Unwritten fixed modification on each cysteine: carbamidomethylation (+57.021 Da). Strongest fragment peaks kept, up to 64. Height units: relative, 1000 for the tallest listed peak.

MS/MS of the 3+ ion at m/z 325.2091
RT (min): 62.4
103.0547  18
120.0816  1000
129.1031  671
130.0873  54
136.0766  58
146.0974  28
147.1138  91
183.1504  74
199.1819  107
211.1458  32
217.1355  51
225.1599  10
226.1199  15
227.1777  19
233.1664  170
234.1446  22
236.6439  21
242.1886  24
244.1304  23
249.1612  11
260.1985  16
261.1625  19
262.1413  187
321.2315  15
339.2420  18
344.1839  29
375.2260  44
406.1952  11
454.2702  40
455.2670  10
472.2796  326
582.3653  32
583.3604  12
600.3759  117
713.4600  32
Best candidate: FIIKPIDK, 99%
Modified residues: none
Molecular formula: C48H80N10O11
Calculated mass: 972.6008 Da
Precursor error: +4.8 ppm
Matched intensity: 91%
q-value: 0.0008
Measured neutral mass: 972.605 Da
Order not shown by the fragments: F1-I2
Fragment matches:
120.0816,Imm-F
129.1031,y1-H2O
130.0873,y1-NH3
147.1138,y1
183.1504,int(PI-CO)
199.1819,int(II-CO)
211.1458,int(PI)
227.1777,int(II)
233.1664,a2
236.6439,y4^2+
242.1886,int(IK)
244.1304,y2-H2O
261.1625,b2
262.1413,y2
339.2420,int(IKP)
375.2260,y3
454.2702,y4-H2O
472.2796,y4
582.3653,b5-NH3
600.3759,y5
713.4600,y6

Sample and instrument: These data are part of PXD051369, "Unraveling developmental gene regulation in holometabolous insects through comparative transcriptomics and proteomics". The sample under study is from Bombyx mori. The sample: material: whole animal; time: egg, freshly laid (white); stage: egg. The digest was prepared with trypsin. Fragment spectra were generated by HCD and measured on Orbitrap Exploris 480.